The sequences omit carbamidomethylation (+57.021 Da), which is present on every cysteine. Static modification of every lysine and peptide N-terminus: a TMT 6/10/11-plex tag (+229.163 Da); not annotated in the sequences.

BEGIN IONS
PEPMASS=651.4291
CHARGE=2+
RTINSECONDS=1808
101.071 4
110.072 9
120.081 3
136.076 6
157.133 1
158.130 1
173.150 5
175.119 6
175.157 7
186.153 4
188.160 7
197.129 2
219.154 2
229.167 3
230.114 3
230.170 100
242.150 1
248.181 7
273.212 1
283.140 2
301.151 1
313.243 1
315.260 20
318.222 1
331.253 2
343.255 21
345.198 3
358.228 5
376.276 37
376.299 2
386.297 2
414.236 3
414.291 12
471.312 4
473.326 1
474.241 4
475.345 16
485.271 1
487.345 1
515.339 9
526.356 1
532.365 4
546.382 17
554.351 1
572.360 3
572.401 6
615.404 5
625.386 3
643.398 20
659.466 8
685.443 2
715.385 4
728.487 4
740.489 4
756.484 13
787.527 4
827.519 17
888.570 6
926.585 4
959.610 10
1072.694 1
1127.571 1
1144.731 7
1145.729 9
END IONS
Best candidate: IATQLAVK
How sure: 99%
Mods: only the fixed ones | Elemental formula: C54[13C]8H110N12[15N]2O15 | Mass error: -3.7 ppm | Bond coverage: 7 of 7 | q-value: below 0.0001 | Source protein: T-complex protein 1 subunit eta (cct7, Q8JHG7) | Order not shown by the fragments: none
Fragment assignments: 376.28 y(1); 475.35 y(2); 546.38 y(3); 659.47 y(4); 787.53 y(5); 888.57 y(6); 959.61 y(7); 343.26 b(1); 414.29 b(2); 515.34 b(3); 643.40 b(4); 756.48 b(5); 827.52 b(6); 926.59 b(7); 625.39 b(4)-H2O; 315.26 a(1); 386.30 a(2); 487.35 a(3); 615.40 a(4); 728.49 a(5); 230.11 internal TQ; 242.15 internal QL; 283.14 internal ATQ-H2O; 301.15 internal ATQ; 414.24 internal ATQL; 101.07 imm(Q); 230.17 intact tag

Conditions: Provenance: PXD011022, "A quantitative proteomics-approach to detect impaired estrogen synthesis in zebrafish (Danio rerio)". Material from Danio rerio was analysed. Protease: trypsin. Acquisition instrument: Q Exactive.